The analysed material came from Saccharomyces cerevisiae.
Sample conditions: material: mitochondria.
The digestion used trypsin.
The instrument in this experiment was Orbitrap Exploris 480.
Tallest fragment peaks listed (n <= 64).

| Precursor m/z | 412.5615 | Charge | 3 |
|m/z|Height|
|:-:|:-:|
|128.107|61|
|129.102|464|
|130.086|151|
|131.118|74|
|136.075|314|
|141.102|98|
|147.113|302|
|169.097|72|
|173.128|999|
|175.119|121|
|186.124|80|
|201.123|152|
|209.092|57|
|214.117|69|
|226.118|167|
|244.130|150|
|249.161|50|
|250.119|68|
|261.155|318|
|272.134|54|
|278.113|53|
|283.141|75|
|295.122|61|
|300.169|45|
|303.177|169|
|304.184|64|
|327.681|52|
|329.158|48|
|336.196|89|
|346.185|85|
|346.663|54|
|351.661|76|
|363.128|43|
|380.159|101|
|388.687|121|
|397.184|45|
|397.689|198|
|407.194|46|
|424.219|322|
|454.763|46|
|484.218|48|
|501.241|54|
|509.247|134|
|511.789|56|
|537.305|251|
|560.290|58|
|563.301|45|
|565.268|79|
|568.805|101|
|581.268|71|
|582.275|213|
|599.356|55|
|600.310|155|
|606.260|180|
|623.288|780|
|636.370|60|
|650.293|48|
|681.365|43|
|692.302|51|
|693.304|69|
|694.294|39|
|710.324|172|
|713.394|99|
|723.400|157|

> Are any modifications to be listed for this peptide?
Yes. To report: carbamidomethylation on K4.

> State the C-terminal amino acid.
K (lysine).

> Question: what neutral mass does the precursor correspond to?
The m/z less the proton mass (1.00728), all multiplied by 3, is 1234.663 Da.

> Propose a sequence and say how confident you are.
1. VNNK(cam)SVIYNK (90%)

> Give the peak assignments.
y1-H2O: 129.102
y1-NH3: 130.086
immonium Y: 136.075
y1: 147.113
a2: 186.124
b2: 214.117
y2-NH3: 244.130
y2: 261.155
a3: 300.169
y3-NH3: 407.194
y3: 424.219
y7 2+: 454.763
internal NNK(cam)S: 501.241
y8 2+: 511.789
y4: 537.305
y9-NH3 2+: 560.290
y9 2+: 568.805
b5: 600.310
y5: 636.370
b6-H2O: 681.365
y6: 723.400

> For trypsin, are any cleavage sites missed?
Zero missed sites.

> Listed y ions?
y1, y2, y3, y4, y5, y6, y7, y8 and y9.

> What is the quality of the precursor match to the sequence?
The mass error is -3.5 ppm, as the calculated m/z is 412.5629.